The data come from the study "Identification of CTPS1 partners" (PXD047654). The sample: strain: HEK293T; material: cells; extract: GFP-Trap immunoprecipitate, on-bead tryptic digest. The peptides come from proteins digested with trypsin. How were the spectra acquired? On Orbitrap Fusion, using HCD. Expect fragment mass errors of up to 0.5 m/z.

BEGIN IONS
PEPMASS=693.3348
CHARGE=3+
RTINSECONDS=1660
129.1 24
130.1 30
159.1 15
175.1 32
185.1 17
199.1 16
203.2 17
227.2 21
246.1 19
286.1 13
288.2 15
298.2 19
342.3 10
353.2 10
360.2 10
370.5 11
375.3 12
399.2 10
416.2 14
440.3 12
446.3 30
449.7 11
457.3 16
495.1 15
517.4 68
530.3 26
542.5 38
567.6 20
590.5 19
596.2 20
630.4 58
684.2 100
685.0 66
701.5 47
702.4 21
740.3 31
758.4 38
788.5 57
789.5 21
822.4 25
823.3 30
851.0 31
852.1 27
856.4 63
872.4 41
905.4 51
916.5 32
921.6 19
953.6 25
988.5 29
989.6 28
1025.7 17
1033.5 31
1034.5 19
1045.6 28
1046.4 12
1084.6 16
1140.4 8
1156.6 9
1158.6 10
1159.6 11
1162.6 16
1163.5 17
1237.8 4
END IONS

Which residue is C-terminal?
Residue: arginine (R).

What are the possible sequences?
#1 RQQEESFQEQSALAAEAR (confidence 0.99)

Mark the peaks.
m/z 175.1: y1+
m/z 246.1: y2+
m/z 375.3: y3+
m/z 446.3: y4+
m/z 517.4: y5+
m/z 630.4: y6+
m/z 701.5: y7+
m/z 788.5: y8+
m/z 916.5: y9+
m/z 1045.6: y10+
m/z 758.4: b6+
m/z 905.4: b7+
m/z 1033.5: b8+
m/z 1162.6: b9+
m/z 1156.6: y11-NH3+
m/z 129.1: a1+
m/z 702.4: y7+ M+1
m/z 789.5: y8+ M+1
m/z 1034.5: b8+ M+1
m/z 1046.4: y10+ M+1